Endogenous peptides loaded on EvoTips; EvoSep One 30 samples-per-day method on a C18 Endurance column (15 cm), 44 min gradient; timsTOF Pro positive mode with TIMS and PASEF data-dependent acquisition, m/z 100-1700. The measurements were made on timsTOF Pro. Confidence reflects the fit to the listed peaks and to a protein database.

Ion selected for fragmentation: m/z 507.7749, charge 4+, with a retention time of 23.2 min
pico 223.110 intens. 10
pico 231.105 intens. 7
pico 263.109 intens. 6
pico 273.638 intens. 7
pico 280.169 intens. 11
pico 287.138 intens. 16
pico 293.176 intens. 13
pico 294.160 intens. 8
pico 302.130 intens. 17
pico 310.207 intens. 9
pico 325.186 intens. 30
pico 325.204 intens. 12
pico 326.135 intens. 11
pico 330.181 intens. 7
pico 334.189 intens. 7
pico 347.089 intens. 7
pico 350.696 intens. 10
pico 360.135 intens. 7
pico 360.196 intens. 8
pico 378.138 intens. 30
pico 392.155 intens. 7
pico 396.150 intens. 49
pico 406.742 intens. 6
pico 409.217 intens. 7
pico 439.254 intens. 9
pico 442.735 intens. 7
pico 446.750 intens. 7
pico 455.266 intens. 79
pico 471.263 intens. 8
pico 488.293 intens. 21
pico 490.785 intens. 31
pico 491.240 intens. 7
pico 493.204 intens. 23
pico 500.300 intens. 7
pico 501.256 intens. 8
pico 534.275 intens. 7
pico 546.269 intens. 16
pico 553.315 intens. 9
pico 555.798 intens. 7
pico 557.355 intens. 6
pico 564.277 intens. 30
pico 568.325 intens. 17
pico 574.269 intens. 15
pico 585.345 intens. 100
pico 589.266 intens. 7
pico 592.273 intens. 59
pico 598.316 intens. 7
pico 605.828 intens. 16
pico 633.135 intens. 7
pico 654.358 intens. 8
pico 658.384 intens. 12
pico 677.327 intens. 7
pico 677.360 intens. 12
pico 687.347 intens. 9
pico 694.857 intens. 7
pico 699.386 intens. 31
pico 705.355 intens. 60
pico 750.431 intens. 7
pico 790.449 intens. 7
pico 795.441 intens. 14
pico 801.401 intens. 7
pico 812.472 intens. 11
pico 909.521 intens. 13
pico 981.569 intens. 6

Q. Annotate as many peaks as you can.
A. 360.20 (y3 +ANR); 488.29 (y4 +K); 585.35 (y5 +P); 293.18 (y5^2); 699.39 (y6 +N); 812.47 (y7 +L); 406.74 (y7^2); 909.52 (y8 +P); 455.27 (y8^2); 490.79 (y9^2 +A); 605.83 (y11^2 +TE); 396.15 (b3 +EEH); 493.20 (b4 +P); 592.27 (b5 +V); 705.36 (b6 +L); 471.26 (y4-17); 568.33 (y5-17); 795.44 (y7-17); 446.75 (y8-17^2); 378.14 (b3-18); 687.35 (b6-18); 564.28 (a5); 677.36 (a6); 325.19 (int. PLN); 334.19 (int. HPV)

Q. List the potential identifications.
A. {"EEHPVLLTEAPLNPKANR": 0.99}

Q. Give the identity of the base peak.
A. Identity of m/z 585.345: y5 - the last 5 residues (PKANR), charge 1+.

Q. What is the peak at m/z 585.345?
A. The peak at m/z 585.345 comes from y5, that is, the last 5 residues (PKANR), charge 1+.

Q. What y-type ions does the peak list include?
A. y3, y4, y5, y6, y7, y8, y9 and y11.